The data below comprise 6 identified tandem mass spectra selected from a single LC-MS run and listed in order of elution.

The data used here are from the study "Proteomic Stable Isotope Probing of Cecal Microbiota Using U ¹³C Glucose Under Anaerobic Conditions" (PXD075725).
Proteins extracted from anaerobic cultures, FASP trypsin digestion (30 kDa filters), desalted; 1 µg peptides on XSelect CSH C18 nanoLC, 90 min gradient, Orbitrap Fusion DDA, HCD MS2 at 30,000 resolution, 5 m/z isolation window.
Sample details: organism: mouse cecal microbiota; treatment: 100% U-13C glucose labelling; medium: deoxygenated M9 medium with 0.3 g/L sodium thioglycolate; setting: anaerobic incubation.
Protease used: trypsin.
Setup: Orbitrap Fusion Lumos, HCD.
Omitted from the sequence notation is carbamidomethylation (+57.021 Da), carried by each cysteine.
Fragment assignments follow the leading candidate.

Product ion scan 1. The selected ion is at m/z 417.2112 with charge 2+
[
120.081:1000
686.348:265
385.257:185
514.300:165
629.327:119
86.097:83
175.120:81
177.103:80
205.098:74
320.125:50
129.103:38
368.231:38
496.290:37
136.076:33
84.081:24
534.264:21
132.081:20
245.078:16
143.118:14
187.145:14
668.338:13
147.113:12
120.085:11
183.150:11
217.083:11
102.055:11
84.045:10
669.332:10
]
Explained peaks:
mz,ion
175.120,y1+
385.257,y3+
514.300,y4+
629.327,y5+
686.348,y6+
205.098,b2+
320.125,b3+
368.231,y3-NH3+
496.290,y4-H2O+
668.338,y6-H2O+
177.103,a2+
217.083,internal-DE-CO
245.078,internal-DE
84.045,Imm-E-H2O
86.097,Imm-L/I
102.055,Imm-E
120.081,Imm-F
Peptide: FGDEPIR
Estimated confidence: secure

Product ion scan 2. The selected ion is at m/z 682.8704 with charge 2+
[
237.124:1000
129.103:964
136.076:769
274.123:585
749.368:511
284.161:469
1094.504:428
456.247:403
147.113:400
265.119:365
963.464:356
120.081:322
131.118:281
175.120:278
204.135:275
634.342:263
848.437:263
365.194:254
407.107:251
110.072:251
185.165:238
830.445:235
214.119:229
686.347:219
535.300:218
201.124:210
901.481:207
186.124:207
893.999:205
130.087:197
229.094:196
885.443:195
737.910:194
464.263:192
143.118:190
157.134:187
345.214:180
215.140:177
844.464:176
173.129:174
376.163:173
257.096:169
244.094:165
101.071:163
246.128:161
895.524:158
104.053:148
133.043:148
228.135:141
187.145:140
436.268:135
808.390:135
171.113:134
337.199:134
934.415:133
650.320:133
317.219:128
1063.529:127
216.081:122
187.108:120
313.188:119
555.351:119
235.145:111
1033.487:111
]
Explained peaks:
mz,ion
147.113,y1+
204.135,y2+
317.219,y3+
830.445,y8+
901.481,y9+
228.135,b3+
365.194,b4+
464.263,b5+
535.300,b6+
130.087,y1-NH3+
186.124,y2-H2O+
187.108,y2-NH3+
129.103,a2+
337.199,a4+
436.268,a5+
104.053,Imm-M
110.072,Imm-H
Peptide: VGAHVAPGDIMIGK
Estimated confidence: secure

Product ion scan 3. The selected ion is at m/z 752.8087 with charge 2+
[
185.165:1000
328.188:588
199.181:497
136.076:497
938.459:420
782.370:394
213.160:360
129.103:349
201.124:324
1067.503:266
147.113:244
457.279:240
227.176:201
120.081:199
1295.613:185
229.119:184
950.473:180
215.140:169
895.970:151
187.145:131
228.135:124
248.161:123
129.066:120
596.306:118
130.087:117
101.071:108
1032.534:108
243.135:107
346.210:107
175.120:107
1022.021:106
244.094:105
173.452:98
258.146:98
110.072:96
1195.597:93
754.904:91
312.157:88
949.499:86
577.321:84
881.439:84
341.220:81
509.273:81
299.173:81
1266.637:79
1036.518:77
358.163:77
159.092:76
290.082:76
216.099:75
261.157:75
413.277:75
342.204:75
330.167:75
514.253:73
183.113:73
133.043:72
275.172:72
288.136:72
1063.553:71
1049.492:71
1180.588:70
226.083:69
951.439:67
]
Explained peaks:
mz,ion
147.113,y1+
951.439,y8+
290.082,b2+
129.103,y1-H2O+
130.087,y1-NH3+
133.043,Imm-C(cam)
136.076,Imm-Y
Peptide: ECTYEEICAAMK
Estimated confidence: probable

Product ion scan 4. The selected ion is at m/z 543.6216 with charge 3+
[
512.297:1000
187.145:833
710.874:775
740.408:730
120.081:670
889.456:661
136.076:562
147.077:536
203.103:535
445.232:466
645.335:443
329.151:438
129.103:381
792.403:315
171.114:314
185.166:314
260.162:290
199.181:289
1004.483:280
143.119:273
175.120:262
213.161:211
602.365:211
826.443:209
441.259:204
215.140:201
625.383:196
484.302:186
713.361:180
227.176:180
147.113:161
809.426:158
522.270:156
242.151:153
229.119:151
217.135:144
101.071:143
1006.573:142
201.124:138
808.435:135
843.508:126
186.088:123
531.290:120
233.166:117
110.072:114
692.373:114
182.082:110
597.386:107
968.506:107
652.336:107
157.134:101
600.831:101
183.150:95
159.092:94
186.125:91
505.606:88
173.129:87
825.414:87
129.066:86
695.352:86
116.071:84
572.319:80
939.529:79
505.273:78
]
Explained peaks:
mz,ion
175.120,y1+
531.290,y4+
645.335,y5+
792.403,y6+
889.456,y7+
445.232,y7++
1004.483,y8+
441.259,b4+
512.297,b5+
625.383,b6+
740.408,b7+
484.302,a5+
597.386,a6+
120.081,Imm-F
Peptide: RLGNAIDPFNNLER
Estimated confidence: secure

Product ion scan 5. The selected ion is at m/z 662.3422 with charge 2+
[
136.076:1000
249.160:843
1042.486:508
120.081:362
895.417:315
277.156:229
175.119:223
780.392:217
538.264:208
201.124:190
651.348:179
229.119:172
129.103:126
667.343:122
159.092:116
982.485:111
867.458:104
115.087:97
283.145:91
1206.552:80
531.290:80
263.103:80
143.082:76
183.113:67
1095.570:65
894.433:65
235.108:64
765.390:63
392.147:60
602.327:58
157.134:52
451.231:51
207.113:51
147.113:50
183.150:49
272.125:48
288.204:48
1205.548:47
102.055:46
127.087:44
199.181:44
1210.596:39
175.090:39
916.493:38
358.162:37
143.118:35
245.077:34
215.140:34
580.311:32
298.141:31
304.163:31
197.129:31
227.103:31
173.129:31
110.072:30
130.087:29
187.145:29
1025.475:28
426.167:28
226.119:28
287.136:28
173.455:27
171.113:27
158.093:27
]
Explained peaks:
mz,ion
175.119,y1+
288.204,y2+
580.311,y4+
667.343,y5+
867.458,y7+
982.485,y8+
1095.570,y9+
1210.596,y10+
229.119,b2+
158.093,y1-NH3+
201.124,a2+
102.055,Imm-E
136.076,Imm-Y
Peptide: LDLDSLSYELR
Estimated confidence: secure

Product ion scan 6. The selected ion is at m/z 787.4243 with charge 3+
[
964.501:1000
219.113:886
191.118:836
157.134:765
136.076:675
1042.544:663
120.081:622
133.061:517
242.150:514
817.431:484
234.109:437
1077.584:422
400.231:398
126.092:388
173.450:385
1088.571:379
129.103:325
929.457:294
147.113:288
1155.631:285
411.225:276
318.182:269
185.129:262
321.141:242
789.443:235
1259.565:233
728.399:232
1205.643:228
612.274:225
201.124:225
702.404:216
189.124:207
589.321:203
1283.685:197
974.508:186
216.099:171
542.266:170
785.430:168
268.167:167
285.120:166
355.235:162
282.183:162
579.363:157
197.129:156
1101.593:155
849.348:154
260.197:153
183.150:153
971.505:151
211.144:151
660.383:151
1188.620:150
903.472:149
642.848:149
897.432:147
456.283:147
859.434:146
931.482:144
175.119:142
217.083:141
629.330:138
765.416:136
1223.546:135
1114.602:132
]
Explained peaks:
mz,ion
147.113,y1+
260.197,y2+
589.321,y5+
702.404,y6+
817.431,y7+
964.501,y8+
1077.584,y9+
1205.643,y10+
1088.571,y19++
185.129,b2+
242.150,b3+
355.235,b4+
929.457,b9+
1042.544,b10+
1155.631,b11+
1283.685,b12+
129.103,y1-H2O+
1188.620,y10-NH3+
765.416,y13-NH3++
157.134,a2+
217.083,internal-ES
120.081,Imm-F
Peptide: AIGLESDKDIIQIFDLAEEIK
Estimated confidence: secure